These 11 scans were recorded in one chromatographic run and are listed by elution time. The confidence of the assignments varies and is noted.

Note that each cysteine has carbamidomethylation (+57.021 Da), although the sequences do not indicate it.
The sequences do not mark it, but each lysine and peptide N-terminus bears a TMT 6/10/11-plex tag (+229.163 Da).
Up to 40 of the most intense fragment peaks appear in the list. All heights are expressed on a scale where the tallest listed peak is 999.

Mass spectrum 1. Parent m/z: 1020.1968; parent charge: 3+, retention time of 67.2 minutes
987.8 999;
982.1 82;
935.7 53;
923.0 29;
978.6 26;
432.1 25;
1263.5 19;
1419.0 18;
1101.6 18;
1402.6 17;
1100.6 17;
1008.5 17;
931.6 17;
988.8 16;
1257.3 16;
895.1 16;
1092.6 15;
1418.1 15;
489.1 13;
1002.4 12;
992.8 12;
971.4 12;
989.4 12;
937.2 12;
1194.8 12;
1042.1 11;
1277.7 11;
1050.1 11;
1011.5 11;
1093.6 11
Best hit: SQEPISNDQKVS(+79.97)DDDKEK (prob. 0.75); alternatively SQEPIS(+79.97)NDQKVSDDDKEK (prob. 0.10); alternatively something else (prob. 0.15)
Source protein: Protein LYRIC (Mtdh, Q80WJ7); Protein positions: 412-429; Neutral mass: 3057.569 Da
Marked peaks for the leading candidate:
987.8 999 prec-98^3+;
982.1 82 ?;
935.7 53 ?;
923.0 29 ?;
978.6 26 ?;
432.1 25 y3^2+;
1263.5 19 ?;
1419.0 18 ?;
1101.6 18 ?;
1402.6 17 ?;
1100.6 17 ?;
1008.5 17 ?;
931.6 17 ?;
988.8 16 ?;
1257.3 16 ?;
895.1 16 ?;
1092.6 15 ?;
1418.1 15 ?;
489.1 13 ?;
1002.4 12 ?;
992.8 12 ?;
971.4 12 ?;
989.4 12 ?;
937.2 12 ?;
1194.8 12 ?;
1042.1 11 ?;
1277.7 11 ?;
1050.1 11 ?;
1011.5 11 ?;
1093.6 11 ?

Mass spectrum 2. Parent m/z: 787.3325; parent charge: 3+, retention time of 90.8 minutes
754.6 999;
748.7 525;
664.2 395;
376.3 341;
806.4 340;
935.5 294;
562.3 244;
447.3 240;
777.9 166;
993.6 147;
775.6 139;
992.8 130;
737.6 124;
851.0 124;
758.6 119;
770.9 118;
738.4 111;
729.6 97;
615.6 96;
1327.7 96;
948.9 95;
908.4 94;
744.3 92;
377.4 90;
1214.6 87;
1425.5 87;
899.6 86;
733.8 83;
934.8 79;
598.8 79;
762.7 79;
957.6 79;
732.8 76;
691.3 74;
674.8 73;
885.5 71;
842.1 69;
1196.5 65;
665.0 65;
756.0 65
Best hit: ES(+79.97)SDS(+79.97)TNTTIEDEDAK (prob. 0.20); alternatively ES(+79.97)SDSTNT(+79.97)TIEDEDAK (prob. 0.15); alternatively ES(+79.97)S(+79.97)DSTNTTIEDEDAK (prob. 0.15); alternatively ES(+79.97)SDST(+79.97)NTTIEDEDAK (prob. 0.15); alternatively something else (prob. 0.35)
Neutral mass: 2358.976 Da
Marked peaks for the leading candidate:
754.6 999 prec-98^3+;
748.7 525 ?;
664.2 395 b10-98^2+;
376.3 341 y1;
806.4 340 y5;
935.5 294 y6;
562.3 244 y3;
447.3 240 y2;
777.9 166 b11^2+;
993.6 147 ?;
775.6 139 ?;
992.8 130 ?;
737.6 124 ?;
851.0 124 b13-98^2+;
758.6 119 ?;
770.9 118 ?;
738.4 111 ?;
729.6 97 ?;
615.6 96 ?;
1327.7 96 ?;
948.9 95 ?;
908.4 94 b14-98^2+;
744.3 92 ?;
377.4 90 y1 M+1;
1214.6 87 b9-98;
1425.5 87 b10;
899.6 86 ?;
733.8 83 y11^2+;
934.8 79 ?;
598.8 79 ?;
762.7 79 ?;
957.6 79 b14^2+;
732.8 76 ?;
691.3 74 y4;
674.8 73 ?;
885.5 71 ?;
842.1 69 ?;
1196.5 65 ?;
665.0 65 ?;
756.0 65 ?

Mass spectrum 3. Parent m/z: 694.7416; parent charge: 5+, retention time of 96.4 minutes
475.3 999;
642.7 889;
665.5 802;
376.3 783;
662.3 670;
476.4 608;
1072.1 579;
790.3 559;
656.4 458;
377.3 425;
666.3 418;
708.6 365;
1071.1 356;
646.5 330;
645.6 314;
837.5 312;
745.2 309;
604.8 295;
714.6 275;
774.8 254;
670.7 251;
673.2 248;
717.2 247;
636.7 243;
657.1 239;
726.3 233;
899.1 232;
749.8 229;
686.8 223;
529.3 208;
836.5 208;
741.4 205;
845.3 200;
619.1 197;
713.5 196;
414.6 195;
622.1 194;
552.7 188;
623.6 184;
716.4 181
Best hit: AEGAGTEEEGT(+79.97)PKESEPQAAADATEVK (prob. 0.60); alternatively AEGAGTEEEGTPKES(+79.97)EPQAAADATEVK (prob. 0.15); alternatively AEGAGTEEEGTPKESEPQAAADAT(+79.97)EVK (prob. 0.10); alternatively something else (prob. 0.15)
Source protein: Brain acid soluble protein 1 (Basp1, Q91XV3); Protein positions: 26-52; Neutral mass: 3468.672 Da
Marked peaks for the leading candidate:
475.3 999 y2;
642.7 889 ?;
665.5 802 y11^2+;
376.3 783 y1;
662.3 670 ?;
476.4 608 ?;
1072.1 579 ?;
790.3 559 ?;
656.4 458 ?;
377.3 425 ?;
666.3 418 ?;
708.6 365 ?;
1071.1 356 b16^2+;
646.5 330 ?;
645.6 314 ?;
837.5 312 ?;
745.2 309 ?;
604.8 295 ?;
714.6 275 ?;
774.8 254 ?;
670.7 251 ?;
673.2 248 ?;
717.2 247 ?;
636.7 243 ?;
657.1 239 ?;
726.3 233 ?;
899.1 232 ?;
749.8 229 ?;
686.8 223 ?;
529.3 208 ?;
836.5 208 ?;
741.4 205 ?;
845.3 200 b7;
619.1 197 ?;
713.5 196 ?;
414.6 195 ?;
622.1 194 ?;
552.7 188 ?;
623.6 184 ?;
716.4 181 b6

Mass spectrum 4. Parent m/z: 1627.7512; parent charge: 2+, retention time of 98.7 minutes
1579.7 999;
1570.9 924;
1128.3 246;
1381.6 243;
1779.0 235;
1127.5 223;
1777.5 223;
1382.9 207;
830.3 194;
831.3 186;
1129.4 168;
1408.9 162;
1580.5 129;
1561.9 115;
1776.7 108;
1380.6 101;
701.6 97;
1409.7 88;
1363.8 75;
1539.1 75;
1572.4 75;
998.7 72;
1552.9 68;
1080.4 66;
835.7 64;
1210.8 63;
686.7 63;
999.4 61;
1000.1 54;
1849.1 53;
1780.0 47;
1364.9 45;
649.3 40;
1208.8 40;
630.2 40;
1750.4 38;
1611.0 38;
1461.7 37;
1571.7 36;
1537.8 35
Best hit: EAAEAEPAEPSS(+79.97)PAAEAEGASASSTSSPK (prob. 0.75); alternatively EAAEAEPAEPS(+79.97)SPAAEAEGASASSTSSPK (prob. 0.15)
Source protein: Myristoylated alanine-rich C-kinase substrate (Marcks, P26645); Protein positions: 102-130; Neutral mass: 3253.488 Da
Marked peaks for the leading candidate:
1579.7 999 ?;
1570.9 924 ?;
1128.3 246 ?;
1381.6 243 ?;
1779.0 235 ?;
1127.5 223 b9;
1777.5 223 ?;
1382.9 207 ?;
830.3 194 b6;
831.3 186 ?;
1129.4 168 ?;
1408.9 162 y13;
1580.5 129 ?;
1561.9 115 ?;
1776.7 108 y17;
1380.6 101 b12-98;
701.6 97 b5;
1409.7 88 y13 M+1;
1363.8 75 ?;
1539.1 75 ?;
1572.4 75 ?;
998.7 72 b8;
1552.9 68 ?;
1080.4 66 ?;
835.7 64 y6;
1210.8 63 ?;
686.7 63 ?;
999.4 61 ?;
1000.1 54 ?;
1849.1 53 ?;
1780.0 47 ?;
1364.9 45 ?;
649.3 40 ?;
1208.8 40 y11;
630.2 40 ?;
1750.4 38 ?;
1611.0 38 ?;
1461.7 37 b12-17;
1571.7 36 ?;
1537.8 35 y14

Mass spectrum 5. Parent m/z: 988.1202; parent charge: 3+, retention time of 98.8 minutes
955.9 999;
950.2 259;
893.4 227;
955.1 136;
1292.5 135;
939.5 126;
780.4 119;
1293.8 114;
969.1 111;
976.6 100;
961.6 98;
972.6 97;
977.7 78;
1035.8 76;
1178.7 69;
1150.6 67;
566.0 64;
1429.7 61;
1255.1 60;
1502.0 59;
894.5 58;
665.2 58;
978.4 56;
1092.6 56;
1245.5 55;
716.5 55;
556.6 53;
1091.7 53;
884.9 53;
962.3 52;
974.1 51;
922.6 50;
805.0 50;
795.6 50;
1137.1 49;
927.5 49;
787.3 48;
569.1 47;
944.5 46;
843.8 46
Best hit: ESNS(+79.97)NQCVYAAHNSVVIDECK (prob. 0.45); alternatively ES(+79.97)NSNQCVYAAHNSVVIDECK (prob. 0.40); alternatively something else (prob. 0.15)
Neutral mass: 2961.339 Da
Marked peaks for the leading candidate:
955.9 999 prec-98^3+;
950.2 259 ?;
893.4 227 y5;
955.1 136 ?;
1292.5 135 y9;
939.5 126 ?;
780.4 119 y4;
1293.8 114 ?;
969.1 111 b6;
976.6 100 ?;
961.6 98 ?;
972.6 97 ?;
977.7 78 ?;
1035.8 76 ?;
1178.7 69 y8;
1150.6 67 ?;
566.0 64 ?;
1429.7 61 y10;
1255.1 60 ?;
1502.0 59 ?;
894.5 58 y5 M+1;
665.2 58 y3;
978.4 56 ?;
1092.6 56 ?;
1245.5 55 b20-98^2+;
716.5 55 ?;
556.6 53 ?;
1091.7 53 y7;
884.9 53 ?;
962.3 52 ?;
974.1 51 ?;
922.6 50 ?;
805.0 50 ?;
795.6 50 ?;
1137.1 49 ?;
927.5 49 b14-18^2+;
787.3 48 b12-98^2+;
569.1 47 ?;
944.5 46 ?;
843.8 46 b13-98^2+

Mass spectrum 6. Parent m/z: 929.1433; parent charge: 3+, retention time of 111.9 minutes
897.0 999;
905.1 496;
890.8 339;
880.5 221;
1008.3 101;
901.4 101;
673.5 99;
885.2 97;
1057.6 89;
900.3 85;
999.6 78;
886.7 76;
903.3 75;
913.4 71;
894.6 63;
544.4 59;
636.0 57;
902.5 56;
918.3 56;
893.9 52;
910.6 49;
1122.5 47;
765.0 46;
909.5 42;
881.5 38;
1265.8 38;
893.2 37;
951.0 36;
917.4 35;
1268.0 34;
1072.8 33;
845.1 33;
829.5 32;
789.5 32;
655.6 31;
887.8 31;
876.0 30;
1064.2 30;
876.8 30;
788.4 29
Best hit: GSAEGSS(+79.97)DEEGKLVIDEPAK (prob. 0.45); alternatively GSAEGS(+79.97)SDEEGKLVIDEPAK (prob. 0.40); alternatively GS(+79.97)AEGSSDEEGKLVIDEPAK (prob. 0.10)
Source protein: Hepatoma-derived growth factor (Hdgf, P51859); Protein positions: 127-146; Neutral mass: 2784.408 Da
Marked peaks for the leading candidate:
897.0 999 ?;
905.1 496 ?;
890.8 339 ?;
880.5 221 ?;
1008.3 101 b16-98^2+;
901.4 101 y6;
673.5 99 y4;
885.2 97 ?;
1057.6 89 ?;
900.3 85 ?;
999.6 78 b15^2+;
886.7 76 ?;
903.3 75 ?;
913.4 71 ?;
894.6 63 ?;
544.4 59 y3;
636.0 57 ?;
902.5 56 ?;
918.3 56 ?;
893.9 52 ?;
910.6 49 ?;
1122.5 47 ?;
765.0 46 ?;
909.5 42 ?;
881.5 38 ?;
1265.8 38 ?;
893.2 37 ?;
951.0 36 ?;
917.4 35 ?;
1268.0 34 ?;
1072.8 33 ?;
845.1 33 ?;
829.5 32 ?;
789.5 32 ?;
655.6 31 ?;
887.8 31 ?;
876.0 30 ?;
1064.2 30 ?;
876.8 30 ?;
788.4 29 y5

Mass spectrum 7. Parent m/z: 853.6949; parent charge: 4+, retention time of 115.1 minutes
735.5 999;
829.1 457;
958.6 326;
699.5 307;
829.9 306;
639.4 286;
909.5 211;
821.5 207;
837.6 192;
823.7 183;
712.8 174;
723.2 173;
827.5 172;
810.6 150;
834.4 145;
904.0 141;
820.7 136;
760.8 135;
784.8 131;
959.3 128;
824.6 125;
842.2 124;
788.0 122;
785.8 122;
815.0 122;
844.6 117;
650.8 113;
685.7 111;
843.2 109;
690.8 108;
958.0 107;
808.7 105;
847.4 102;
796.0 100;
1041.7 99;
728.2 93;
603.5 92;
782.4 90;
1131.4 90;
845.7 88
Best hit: ENDMS(+79.97)PSNNVVPIHVPPTTENKPK (prob. 0.75); alternatively ENDMSPS(+79.97)NNVVPIHVPPTTENKPK (prob. 0.10)
Source protein: Ras-related protein Rab-11A (Rab11a, P62492); Protein positions: 186-209; Neutral mass: 3410.750 Da
Marked peaks for the leading candidate:
735.5 999 y9^2+;
829.1 457 prec-98^4+;
958.6 326 y13^2+;
699.5 307 b10^2+ or y15-18^3+;
829.9 306 ?;
639.4 286 ?;
909.5 211 ?;
821.5 207 ?;
837.6 192 ?;
823.7 183 ?;
712.8 174 ?;
723.2 173 ?;
827.5 172 ?;
810.6 150 ?;
834.4 145 ?;
904.0 141 ?;
820.7 136 ?;
760.8 135 ?;
784.8 131 ?;
959.3 128 ?;
824.6 125 ?;
842.2 124 ?;
788.0 122 ?;
785.8 122 ?;
815.0 122 ?;
844.6 117 ?;
650.8 113 ?;
685.7 111 ?;
843.2 109 ?;
690.8 108 ?;
958.0 107 ?;
808.7 105 ?;
847.4 102 ?;
796.0 100 ?;
1041.7 99 ?;
728.2 93 ?;
603.5 92 ?;
782.4 90 ?;
1131.4 90 ?;
845.7 88 ?

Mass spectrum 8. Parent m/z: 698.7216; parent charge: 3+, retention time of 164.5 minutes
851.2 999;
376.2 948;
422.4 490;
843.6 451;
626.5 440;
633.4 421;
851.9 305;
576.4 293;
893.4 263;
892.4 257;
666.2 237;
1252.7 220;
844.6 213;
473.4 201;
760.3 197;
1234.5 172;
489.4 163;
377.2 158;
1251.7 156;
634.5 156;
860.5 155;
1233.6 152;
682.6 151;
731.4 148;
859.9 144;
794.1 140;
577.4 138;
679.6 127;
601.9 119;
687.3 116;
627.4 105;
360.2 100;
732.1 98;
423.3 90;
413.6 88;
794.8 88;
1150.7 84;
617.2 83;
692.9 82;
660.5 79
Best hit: ATS(+79.97)PLIEETPIGSIK (prob. 0.85); alternatively AT(+79.97)SPLIEETPIGSIK (prob. 0.15)
Source protein: Ankyrin-2 (Ank2, Q8C8R3); Protein positions: 1720-1734; Neutral mass: 2093.143 Da; Stretches of unproven order: A1-I6, P10-I11
Marked peaks for the leading candidate:
851.2 999 b14-18^2+;
376.2 948 y1;
422.4 490 y6^2+;
843.6 451 y6;
626.5 440 b9^2+;
633.4 421 y4;
851.9 305 ?;
576.4 293 y3;
893.4 263 ?;
892.4 257 b6;
666.2 237 ?;
1252.7 220 ?;
844.6 213 y6 M+1;
473.4 201 ?;
760.3 197 b12^2+;
1234.5 172 ?;
489.4 163 y2;
377.2 158 y1 M+1;
1251.7 156 b9;
634.5 156 y4 M+1;
860.5 155 ?;
1233.6 152 b9-18;
682.6 151 b11-98^2+;
731.4 148 b11^2+;
859.9 144 b14^2+;
794.1 140 ?;
577.4 138 ?;
679.6 127 ?;
601.9 119 y9^2+;
687.3 116 ?;
627.4 105 ?;
360.2 100 ?;
732.1 98 ?;
423.3 90 ?;
413.6 88 ?;
794.8 88 ?;
1150.7 84 b8;
617.2 83 b9-18^2+;
692.9 82 prec-18^3+;
660.5 79 ?

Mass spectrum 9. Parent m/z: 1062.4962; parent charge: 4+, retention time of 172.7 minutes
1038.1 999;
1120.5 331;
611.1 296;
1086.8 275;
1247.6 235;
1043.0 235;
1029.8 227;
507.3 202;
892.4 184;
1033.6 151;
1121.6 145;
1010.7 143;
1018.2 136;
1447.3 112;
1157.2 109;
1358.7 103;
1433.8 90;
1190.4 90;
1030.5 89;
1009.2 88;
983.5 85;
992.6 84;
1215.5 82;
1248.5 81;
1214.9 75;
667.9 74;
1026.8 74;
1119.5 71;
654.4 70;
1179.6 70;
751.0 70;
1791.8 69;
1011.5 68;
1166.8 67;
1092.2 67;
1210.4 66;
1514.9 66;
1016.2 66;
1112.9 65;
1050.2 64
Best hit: EFITGDVEPTDAESAWHS(+79.97)ENEEEDKLAGDMK (prob. 0.80); alternatively EFITGDVEPTDAES(+79.97)AWHSENEEEDKLAGDMK (prob. 0.15)
Source protein: Nucleosome assembly protein 1-like 4 (Nap1l4, Q78ZA7); Protein positions: 108-138; Neutral mass: 4245.956 Da
Marked peaks for the leading candidate:
1038.1 999 prec-98^4+;
1120.5 331 b8;
611.1 296 y7^2+;
1086.8 275 y15-98^2+ or y25-98^3+;
1247.6 235 b29^3+;
1043.0 235 ?;
1029.8 227 ?;
507.3 202 y2;
892.4 184 b6;
1033.6 151 ?;
1121.6 145 b8 M+1;
1010.7 143 y23-98^3+ or y22^3+;
1018.2 136 y14-98^2+;
1447.3 112 ?;
1157.2 109 b19-98^2+;
1358.7 103 y20-98^2+;
1433.8 90 b11;
1190.4 90 b27^3+;
1030.5 89 ?;
1009.2 88 ?;
983.5 85 y13^2+;
992.6 84 ?;
1215.5 82 y29-98^3+ or y17-98^2+;
1248.5 81 ?;
1214.9 75 ?;
667.9 74 ?;
1026.8 74 ?;
1119.5 71 y25^3+;
654.4 70 ?;
1179.6 70 y16-98^2+;
751.0 70 ?;
1791.8 69 b15;
1011.5 68 ?;
1166.8 67 b26^3+;
1092.2 67 ?;
1210.4 66 y28^3+;
1514.9 66 ?;
1016.2 66 ?;
1112.9 65 ?;
1050.2 64 ?

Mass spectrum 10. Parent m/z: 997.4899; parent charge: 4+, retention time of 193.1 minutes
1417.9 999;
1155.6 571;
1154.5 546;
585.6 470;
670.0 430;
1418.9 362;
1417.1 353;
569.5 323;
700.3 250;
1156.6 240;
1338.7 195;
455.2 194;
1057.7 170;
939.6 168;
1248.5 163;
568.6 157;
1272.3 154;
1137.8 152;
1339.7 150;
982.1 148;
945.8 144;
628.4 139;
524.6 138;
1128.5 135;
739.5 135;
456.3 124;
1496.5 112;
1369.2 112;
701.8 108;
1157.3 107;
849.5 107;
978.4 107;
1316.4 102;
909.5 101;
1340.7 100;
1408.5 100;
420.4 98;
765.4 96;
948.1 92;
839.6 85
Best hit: AEPTPLASSAPPAGSLYSS(+79.97)PVNSSAPLAEDIDPELAR (prob. 0.60); alternatively AEPTPLASSAPPAGSLYSSPVNS(+79.97)SAPLAEDIDPELAR (prob. 0.10); alternatively AEPTPLASSAPPAGSLYS(+79.97)SPVNSSAPLAEDIDPELAR (prob. 0.05); alternatively AEPTPLASSAPPAGS(+79.97)LYSSPVNSSAPLAEDIDPELAR (prob. 0.05); alternatively something else (prob. 0.20)
Neutral mass: 3985.930 Da
Marked peaks for the leading candidate:
1417.9 999 ?;
1155.6 571 y21^2+;
1154.5 546 b10;
585.6 470 y5;
670.0 430 y12^2+;
1418.9 362 ?;
1417.1 353 y27^2+;
569.5 323 ?;
700.3 250 y6;
1156.6 240 ?;
1338.7 195 y12;
455.2 194 ?;
1057.7 170 y9;
939.6 168 ?;
1248.5 163 ?;
568.6 157 ?;
1272.3 154 ?;
1137.8 152 ?;
1339.7 150 y12 M+1;
982.1 148 y19-98^2+;
945.8 144 ?;
628.4 139 b4;
524.6 138 ?;
1128.5 135 y10;
739.5 135 ?;
456.3 124 ?;
1496.5 112 y29^2+ or y14;
1369.2 112 ?;
701.8 108 ?;
1157.3 107 ?;
849.5 107 y16^2+;
978.4 107 b8-18;
1316.4 102 b25-18^2+;
909.5 101 b7;
1340.7 100 ?;
1408.5 100 ?;
420.4 98 ?;
765.4 96 ?;
948.1 92 ?;
839.6 85 ?

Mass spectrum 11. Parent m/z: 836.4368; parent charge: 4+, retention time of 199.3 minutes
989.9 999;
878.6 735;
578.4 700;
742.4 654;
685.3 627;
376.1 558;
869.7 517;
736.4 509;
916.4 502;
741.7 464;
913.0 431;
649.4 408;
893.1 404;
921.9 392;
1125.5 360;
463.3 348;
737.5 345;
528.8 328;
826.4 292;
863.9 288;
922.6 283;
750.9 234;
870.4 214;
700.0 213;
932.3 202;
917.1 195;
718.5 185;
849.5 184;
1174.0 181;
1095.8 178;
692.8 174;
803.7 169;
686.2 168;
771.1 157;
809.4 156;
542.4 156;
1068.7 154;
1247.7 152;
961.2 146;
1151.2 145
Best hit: VLSPLRS(+79.97)PPLLGSESPYEDFLSADSK (prob. 0.45); alternatively VLS(+79.97)PLRSPPLLGSESPYEDFLSADSK (prob. 0.40)
Source protein: Microtubule-associated protein 1B (Map1b, P14873); Protein positions: 1389-1414; Neutral mass: 3341.718 Da
Marked peaks for the leading candidate:
989.9 999 ?;
878.6 735 b14^2+;
578.4 700 y3;
742.4 654 ?;
685.3 627 b10^2+;
376.1 558 y1;
869.7 517 ?;
736.4 509 y5;
916.4 502 ?;
741.7 464 ?;
913.0 431 b15-18^2+;
649.4 408 y4;
893.1 404 ?;
921.9 392 ?;
1125.5 360 ?;
463.3 348 y2;
737.5 345 ?;
528.8 328 ?;
826.4 292 ?;
863.9 288 ?;
922.6 283 ?;
750.9 234 y11^2+;
870.4 214 ?;
700.0 213 ?;
932.3 202 ?;
917.1 195 ?;
718.5 185 ?;
849.5 184 y6;
1174.0 181 b19^2+;
1095.8 178 ?;
692.8 174 ?;
803.7 169 ?;
686.2 168 ?;
771.1 157 ?;
809.4 156 ?;
542.4 156 ?;
1068.7 154 ?;
1247.7 152 b20^2+;
961.2 146 ?;
1151.2 145 ?

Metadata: The biological material was derived from Mus musculus. Sample conditions: material: striatum; treatment: L-DOPA; extract: phosphopeptide enrichment (Fe-NTA). The proteins underwent trypsin digestion. Mass spectrometer Orbitrap Fusion, fragmentation CID. Fragment masses are of low resolution, good to about 0.5 m/z.